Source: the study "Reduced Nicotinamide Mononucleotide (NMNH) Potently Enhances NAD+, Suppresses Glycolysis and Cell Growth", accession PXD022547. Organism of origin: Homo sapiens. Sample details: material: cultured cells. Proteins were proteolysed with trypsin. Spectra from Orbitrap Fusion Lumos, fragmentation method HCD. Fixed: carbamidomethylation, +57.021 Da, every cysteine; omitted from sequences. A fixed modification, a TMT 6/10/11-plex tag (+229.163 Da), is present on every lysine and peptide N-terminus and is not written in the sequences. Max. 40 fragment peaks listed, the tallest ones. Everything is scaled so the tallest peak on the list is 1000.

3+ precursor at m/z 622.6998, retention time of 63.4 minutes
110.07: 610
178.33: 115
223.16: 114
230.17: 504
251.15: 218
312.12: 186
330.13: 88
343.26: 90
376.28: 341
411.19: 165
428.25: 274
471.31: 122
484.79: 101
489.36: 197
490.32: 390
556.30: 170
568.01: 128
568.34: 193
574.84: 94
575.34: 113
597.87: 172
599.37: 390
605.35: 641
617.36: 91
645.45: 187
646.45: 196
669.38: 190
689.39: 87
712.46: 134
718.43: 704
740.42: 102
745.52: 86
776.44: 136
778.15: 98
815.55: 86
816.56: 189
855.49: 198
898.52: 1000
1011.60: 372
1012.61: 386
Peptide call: LGAQLADLHLDNK
ID confidence: 99%
Theoretical neutral mass: 1865.0776 Da
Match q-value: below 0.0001
Protein's organism: Homo sapiens
Measured neutral mass: 1865.078 Da
Peak annotations: 110.07 is imm. H, 223.16 is LH-28 internal, 230.17 is cleaved tag, 251.15 is LH internal, 343.26 is b1, 376.28 is y1, 428.25 is y5^2+, 471.31 is b3, 484.79 is y6^2+, 490.32 is y2, 574.84 is b9^2+, 575.34 is b9^2+ iso1, 599.37 is b4, 605.35 is y3, 689.39 is y10-18^2+, 712.46 is b5, 718.43 is y4, 855.49 is y5, 898.52 is b7, 1011.60 is b8, 1012.61 is b8 iso1